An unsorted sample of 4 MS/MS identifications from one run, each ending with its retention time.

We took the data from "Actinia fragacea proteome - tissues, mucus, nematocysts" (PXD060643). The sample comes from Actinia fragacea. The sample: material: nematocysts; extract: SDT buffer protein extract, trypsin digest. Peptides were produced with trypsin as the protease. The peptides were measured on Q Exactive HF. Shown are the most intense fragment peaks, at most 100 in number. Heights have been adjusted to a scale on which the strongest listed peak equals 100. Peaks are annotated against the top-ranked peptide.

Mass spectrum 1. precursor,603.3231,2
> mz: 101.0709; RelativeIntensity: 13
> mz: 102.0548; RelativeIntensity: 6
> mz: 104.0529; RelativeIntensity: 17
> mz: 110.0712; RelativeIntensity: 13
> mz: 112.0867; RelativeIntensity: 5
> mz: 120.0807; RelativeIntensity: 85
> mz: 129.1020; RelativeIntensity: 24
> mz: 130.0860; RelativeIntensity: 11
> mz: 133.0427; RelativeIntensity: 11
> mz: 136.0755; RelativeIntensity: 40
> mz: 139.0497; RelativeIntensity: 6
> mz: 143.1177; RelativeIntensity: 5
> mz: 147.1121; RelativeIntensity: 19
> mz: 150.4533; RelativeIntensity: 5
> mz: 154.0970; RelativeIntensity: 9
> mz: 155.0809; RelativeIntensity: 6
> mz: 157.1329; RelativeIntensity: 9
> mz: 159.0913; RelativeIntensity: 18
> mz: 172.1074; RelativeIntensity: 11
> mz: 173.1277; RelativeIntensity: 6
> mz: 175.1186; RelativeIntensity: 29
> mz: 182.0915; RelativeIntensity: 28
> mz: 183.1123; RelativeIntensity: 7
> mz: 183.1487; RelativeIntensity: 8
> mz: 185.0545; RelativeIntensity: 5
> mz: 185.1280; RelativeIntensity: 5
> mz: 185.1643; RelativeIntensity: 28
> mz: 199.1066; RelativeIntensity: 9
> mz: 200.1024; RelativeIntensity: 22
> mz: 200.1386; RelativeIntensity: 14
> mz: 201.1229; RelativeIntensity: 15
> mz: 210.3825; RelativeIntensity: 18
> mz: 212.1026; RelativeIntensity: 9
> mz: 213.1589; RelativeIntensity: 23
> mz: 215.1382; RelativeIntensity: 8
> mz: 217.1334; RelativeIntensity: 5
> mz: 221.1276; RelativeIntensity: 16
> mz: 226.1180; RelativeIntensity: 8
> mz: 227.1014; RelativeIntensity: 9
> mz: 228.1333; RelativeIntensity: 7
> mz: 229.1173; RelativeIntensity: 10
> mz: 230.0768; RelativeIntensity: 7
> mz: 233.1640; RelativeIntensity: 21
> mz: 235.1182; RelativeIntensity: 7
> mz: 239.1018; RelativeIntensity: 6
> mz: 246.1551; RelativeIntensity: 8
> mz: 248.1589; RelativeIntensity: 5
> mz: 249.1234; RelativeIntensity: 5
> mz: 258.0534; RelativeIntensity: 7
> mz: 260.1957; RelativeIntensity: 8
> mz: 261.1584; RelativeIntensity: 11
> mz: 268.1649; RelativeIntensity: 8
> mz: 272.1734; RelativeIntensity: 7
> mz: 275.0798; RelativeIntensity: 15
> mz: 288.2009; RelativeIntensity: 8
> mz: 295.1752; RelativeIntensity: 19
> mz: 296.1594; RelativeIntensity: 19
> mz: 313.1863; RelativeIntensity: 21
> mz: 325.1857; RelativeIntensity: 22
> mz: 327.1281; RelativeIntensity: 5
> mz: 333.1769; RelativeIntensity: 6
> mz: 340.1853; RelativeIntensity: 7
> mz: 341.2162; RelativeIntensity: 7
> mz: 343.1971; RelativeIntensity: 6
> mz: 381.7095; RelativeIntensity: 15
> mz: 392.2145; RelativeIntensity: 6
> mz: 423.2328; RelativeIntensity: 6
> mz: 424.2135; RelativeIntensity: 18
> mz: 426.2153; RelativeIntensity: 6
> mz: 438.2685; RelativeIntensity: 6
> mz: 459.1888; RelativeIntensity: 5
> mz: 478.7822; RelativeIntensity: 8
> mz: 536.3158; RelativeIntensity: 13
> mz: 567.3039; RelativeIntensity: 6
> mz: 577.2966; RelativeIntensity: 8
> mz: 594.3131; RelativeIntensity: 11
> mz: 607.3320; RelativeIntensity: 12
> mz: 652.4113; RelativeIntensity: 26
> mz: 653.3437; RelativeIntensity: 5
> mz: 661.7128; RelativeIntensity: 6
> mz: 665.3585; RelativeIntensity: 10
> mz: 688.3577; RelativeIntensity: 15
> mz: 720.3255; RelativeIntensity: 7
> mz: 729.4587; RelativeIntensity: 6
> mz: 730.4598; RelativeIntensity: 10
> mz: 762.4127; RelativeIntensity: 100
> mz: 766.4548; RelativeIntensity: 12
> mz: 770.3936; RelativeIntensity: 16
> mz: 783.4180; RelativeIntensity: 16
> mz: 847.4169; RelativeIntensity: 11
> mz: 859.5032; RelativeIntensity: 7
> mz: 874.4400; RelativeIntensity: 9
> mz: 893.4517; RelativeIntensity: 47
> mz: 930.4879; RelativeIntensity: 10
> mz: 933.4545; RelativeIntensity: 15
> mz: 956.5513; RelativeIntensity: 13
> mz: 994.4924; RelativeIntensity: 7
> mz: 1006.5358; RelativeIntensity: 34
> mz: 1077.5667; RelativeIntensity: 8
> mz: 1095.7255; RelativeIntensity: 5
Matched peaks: 175.1186 -> y1, 423.2328 -> y3, 536.3158 -> y4, 665.3585 -> y5, 762.4127 -> y6, 381.7095 -> y6 2+, 893.4517 -> y7, 1006.5358 -> y8, 1077.5667 -> y9, 200.1024 -> b2, 313.1863 -> b3, 182.0915 -> b2-H2O, 295.1752 -> b3-H2O, 296.1594 -> b3-NH3, 426.2153 -> b4-H2O, 101.0709 -> a1, 172.1074 -> a2, 594.3131 -> prec-H2O 2+, 340.1853 -> int(PEL), 102.0548 -> immonium E, 104.0529 -> immonium M, 112.0867 -> immonium R-NH3, 120.0807 -> immonium F
Sequence: QAIMPELTFR
P(correct): 0.99
Close rivals: none found
Elution time: 59.6 minutes

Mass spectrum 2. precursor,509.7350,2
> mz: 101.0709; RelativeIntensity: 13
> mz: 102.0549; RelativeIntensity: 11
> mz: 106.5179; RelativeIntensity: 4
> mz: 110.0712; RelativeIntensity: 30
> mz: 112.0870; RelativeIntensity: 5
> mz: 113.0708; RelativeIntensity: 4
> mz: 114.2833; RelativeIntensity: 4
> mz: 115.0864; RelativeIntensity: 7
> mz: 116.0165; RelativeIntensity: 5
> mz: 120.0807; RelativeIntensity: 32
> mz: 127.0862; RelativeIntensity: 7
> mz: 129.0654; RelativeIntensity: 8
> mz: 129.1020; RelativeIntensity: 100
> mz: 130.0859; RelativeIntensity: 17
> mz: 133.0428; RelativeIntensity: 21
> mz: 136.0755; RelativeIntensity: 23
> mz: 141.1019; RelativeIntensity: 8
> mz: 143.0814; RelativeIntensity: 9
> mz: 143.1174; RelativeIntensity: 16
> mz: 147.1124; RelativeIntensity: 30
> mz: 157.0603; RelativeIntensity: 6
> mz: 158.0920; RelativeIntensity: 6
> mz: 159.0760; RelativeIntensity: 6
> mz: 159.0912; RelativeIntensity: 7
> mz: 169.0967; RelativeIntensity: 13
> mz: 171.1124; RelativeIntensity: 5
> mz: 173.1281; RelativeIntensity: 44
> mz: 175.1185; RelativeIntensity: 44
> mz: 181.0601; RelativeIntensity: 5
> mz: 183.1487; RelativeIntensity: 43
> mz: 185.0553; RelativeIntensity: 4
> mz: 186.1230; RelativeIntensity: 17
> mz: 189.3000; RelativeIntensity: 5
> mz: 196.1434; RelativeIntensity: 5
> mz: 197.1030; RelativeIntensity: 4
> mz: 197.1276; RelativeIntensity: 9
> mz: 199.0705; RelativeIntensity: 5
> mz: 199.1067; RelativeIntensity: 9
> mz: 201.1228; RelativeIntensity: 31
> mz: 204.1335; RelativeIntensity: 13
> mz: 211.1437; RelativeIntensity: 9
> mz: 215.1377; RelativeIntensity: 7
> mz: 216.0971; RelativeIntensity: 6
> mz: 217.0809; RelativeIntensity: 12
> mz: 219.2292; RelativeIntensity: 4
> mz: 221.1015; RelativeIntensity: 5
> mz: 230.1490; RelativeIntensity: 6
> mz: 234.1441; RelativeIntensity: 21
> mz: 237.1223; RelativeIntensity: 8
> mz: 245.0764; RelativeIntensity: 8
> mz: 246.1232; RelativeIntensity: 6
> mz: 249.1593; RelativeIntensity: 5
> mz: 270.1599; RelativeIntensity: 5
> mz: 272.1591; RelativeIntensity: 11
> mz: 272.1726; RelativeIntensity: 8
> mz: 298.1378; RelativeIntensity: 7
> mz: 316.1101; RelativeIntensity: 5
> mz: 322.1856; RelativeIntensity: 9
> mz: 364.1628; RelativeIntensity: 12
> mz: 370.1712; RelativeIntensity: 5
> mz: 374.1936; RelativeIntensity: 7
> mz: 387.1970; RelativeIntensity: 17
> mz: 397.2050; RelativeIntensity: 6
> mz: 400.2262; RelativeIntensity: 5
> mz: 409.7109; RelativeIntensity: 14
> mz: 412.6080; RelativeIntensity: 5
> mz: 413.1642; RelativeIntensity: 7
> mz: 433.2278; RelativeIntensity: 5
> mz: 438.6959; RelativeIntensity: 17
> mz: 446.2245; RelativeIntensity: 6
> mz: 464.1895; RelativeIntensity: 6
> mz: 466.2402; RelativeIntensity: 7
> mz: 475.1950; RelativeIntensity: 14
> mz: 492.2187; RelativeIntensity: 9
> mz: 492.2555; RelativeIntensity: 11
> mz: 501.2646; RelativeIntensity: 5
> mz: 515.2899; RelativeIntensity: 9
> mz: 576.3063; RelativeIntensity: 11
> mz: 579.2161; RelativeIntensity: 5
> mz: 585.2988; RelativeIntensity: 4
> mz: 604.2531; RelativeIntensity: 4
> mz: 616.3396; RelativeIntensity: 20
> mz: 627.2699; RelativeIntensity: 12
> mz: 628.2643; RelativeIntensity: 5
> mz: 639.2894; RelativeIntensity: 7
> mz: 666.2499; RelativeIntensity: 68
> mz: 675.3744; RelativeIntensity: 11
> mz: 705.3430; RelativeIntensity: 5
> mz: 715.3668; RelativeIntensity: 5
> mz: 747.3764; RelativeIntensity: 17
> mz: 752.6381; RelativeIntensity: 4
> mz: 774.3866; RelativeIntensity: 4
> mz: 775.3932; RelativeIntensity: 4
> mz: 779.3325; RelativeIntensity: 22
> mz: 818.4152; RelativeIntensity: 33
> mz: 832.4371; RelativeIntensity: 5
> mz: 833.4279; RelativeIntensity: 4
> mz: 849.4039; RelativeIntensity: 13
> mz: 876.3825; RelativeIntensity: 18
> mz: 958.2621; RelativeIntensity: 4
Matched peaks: 175.1185 -> y1, 464.1895 -> y3, 579.2161 -> y4, 666.2499 -> y5, 779.3325 -> y6, 876.3825 -> y7, 438.6959 -> y7 2+, 143.0814 -> b2, 158.0920 -> y1-NH3, 115.0864 -> a2, 102.0549 -> immonium E, 112.0870 -> immonium R-NH3, 133.0428 -> immonium C(cam)
Sequence: AAPISDC(+57.02)ER
P(correct): 0.99
Close rivals: none found
Elution time: 14.3 minutes

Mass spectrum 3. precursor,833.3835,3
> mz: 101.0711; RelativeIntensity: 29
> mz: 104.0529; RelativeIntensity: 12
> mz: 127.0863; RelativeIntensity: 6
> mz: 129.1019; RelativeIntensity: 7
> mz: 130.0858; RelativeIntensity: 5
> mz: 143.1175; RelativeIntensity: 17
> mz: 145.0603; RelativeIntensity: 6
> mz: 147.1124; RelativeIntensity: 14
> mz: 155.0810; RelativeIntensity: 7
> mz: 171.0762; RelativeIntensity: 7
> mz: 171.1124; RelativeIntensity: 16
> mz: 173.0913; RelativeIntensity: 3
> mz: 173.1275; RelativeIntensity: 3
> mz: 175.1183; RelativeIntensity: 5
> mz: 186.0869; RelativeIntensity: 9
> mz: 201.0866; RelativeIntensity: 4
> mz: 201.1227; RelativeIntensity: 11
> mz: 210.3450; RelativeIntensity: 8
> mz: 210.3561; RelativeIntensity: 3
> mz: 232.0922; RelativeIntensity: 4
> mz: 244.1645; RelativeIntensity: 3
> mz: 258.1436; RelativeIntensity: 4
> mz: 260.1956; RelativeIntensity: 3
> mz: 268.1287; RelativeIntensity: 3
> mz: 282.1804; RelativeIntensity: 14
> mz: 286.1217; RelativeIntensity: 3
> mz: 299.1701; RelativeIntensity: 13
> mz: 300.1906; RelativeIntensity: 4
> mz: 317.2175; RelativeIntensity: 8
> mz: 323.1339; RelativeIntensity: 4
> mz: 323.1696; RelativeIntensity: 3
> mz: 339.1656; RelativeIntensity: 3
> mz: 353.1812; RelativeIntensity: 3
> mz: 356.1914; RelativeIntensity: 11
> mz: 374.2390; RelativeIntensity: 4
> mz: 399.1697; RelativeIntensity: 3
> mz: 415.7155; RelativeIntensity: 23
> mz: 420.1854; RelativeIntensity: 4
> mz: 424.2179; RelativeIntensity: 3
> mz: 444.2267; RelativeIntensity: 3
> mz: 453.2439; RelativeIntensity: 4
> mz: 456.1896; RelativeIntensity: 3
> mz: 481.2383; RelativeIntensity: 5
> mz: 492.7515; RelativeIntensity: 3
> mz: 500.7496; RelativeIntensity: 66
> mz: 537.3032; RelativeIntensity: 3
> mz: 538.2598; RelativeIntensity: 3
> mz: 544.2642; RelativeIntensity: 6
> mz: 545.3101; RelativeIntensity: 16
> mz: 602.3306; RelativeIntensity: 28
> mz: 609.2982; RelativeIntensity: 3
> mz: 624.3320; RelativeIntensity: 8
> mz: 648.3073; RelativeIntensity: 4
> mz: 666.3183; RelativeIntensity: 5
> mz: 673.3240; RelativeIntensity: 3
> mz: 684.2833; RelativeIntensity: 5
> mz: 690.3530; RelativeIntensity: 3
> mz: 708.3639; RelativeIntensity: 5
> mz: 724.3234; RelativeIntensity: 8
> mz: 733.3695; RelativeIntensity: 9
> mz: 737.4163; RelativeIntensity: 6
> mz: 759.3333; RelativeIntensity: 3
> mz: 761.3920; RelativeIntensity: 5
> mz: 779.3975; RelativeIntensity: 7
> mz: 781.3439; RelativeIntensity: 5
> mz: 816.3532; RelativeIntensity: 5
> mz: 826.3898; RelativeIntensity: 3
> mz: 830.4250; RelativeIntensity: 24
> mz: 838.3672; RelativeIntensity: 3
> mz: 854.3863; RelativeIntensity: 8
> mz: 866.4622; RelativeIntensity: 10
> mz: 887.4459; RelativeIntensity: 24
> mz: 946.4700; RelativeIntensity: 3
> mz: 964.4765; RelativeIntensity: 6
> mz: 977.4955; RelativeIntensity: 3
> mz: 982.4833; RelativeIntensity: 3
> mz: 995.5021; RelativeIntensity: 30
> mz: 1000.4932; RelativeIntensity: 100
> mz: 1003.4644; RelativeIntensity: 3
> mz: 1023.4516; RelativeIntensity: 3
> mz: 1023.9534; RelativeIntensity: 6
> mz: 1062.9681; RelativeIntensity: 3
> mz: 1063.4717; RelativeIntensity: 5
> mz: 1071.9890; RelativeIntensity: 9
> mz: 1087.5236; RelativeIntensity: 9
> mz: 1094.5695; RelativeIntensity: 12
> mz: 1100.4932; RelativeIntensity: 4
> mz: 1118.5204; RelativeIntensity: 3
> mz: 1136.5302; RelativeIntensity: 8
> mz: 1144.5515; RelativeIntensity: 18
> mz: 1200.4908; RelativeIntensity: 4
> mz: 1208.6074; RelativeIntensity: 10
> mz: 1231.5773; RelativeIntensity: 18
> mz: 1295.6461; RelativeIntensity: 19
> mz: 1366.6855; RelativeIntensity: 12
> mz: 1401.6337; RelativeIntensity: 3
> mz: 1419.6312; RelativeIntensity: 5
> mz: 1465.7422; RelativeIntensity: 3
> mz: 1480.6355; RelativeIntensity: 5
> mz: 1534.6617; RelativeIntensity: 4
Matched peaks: 147.1124 -> y1, 260.1956 -> y2, 317.2175 -> y3, 545.3101 -> y5, 602.3306 -> y6, 733.3695 -> y7, 830.4250 -> y8, 415.7155 -> y8 2+, 887.4459 -> y9, 444.2267 -> y9 2+, 1000.4932 -> y10, 500.7496 -> y10 2+, 1087.5236 -> y11, 544.2642 -> y11 2+, 1144.5515 -> y12, 1231.5773 -> y13, 1419.6312 -> y15, 1534.6617 -> y16, 1023.4516 -> y22 2+, 1071.9890 -> y23 2+, 1100.4932 -> y24 2+, 171.1124 -> b2, 299.1701 -> b3, 356.1914 -> b4, 453.2439 -> b5, 708.3639 -> b8, 779.3975 -> b9, 964.4765 -> b11, 1136.5302 -> b13, 129.1019 -> y1-H2O, 130.0858 -> y1-NH3, 300.1906 -> y3-NH3, 1401.6337 -> y15-H2O, 1062.9681 -> y23-H2O 2+, 1063.4717 -> y23-NH3 2+, 339.1656 -> b4-NH3, 690.3530 -> b8-H2O, 761.3920 -> b9-H2O, 946.4700 -> b11-H2O, 1118.5204 -> b13-H2O, 1480.6355 -> b17-H2O, 143.1175 -> a2, 127.0863 -> int(GP-CO), 145.0603 -> int(SG), 155.0810 -> int(GP), 171.0762 -> int(P(+15.99)G), 173.0913 -> int(TA), 186.0869 -> int(QG), 201.0866 -> int(SP(+15.99)), 232.0922 -> int(SGS), 268.1287 -> int(P(+15.99)GP), 286.1217 -> int(GPM), 353.1812 -> int(PPGT), 399.1697 -> int(P(+15.99)GPM), 424.2179 -> int(PPGTA), 456.1896 -> int(P(+15.99)GPMG), 481.2383 -> int(PPGTAG), 101.0711 -> immonium Q, 104.0529 -> immonium M, 1023.9534 -> y22 2+ 13C
Sequence: GLQGPPGTAGQN(+0.98)GMSGSP(+15.99)GPMGPMGLK
P(correct): 0.99
Close rivals: none found
Elution time: 56.0 minutes

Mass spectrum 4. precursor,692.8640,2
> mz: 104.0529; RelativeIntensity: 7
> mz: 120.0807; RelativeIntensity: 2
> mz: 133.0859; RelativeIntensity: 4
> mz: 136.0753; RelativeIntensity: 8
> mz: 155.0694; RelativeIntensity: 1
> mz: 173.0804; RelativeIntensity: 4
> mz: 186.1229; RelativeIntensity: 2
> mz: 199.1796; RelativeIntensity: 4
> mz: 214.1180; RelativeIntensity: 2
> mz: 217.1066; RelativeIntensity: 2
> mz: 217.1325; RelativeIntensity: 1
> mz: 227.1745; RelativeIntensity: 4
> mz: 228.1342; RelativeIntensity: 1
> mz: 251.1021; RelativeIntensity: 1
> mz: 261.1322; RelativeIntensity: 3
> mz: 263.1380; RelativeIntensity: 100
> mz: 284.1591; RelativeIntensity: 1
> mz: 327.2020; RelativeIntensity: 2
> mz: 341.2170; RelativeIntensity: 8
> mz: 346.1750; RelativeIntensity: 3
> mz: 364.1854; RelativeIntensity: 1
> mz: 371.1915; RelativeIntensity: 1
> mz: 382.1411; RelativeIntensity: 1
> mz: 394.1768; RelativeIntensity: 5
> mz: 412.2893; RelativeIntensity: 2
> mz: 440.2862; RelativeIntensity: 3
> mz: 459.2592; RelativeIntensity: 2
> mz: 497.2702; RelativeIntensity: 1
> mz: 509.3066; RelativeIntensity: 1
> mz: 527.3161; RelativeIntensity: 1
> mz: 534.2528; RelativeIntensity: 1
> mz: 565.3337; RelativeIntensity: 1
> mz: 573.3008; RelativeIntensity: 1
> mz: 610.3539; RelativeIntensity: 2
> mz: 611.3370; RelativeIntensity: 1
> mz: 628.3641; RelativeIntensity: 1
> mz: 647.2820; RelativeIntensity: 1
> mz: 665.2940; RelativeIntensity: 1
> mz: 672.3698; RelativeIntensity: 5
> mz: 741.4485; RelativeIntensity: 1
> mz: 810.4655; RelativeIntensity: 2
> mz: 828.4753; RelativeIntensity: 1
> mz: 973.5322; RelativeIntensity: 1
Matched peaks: 263.1380 -> y2, 394.1768 -> y3, 227.1745 -> b2, 341.2170 -> b3, 440.2862 -> b4, 527.3161 -> b5, 628.3641 -> b6, 741.4485 -> b7, 828.4753 -> b8, 509.3066 -> b5-H2O, 610.3539 -> b6-H2O, 611.3370 -> b6-NH3, 810.4655 -> b8-H2O, 973.5322 -> b9-H2O, 199.1796 -> a2, 412.2893 -> a4, 186.1229 -> int(NV-CO), 214.1180 -> int(NV), 228.1342 -> int(LN), 251.1021 -> int(SY), 327.2020 -> int(LNV), 346.1750 -> int(LSY-H2O), 364.1854 -> int(LSY), 382.1411 -> int(SYM), 104.0529 -> immonium M, 120.0807 -> immonium F, 136.0753 -> immonium Y
Sequence: LLNVSTLSYMPF
P(correct): 0.99
Close rivals: none found
Elution time: 77.4 minutes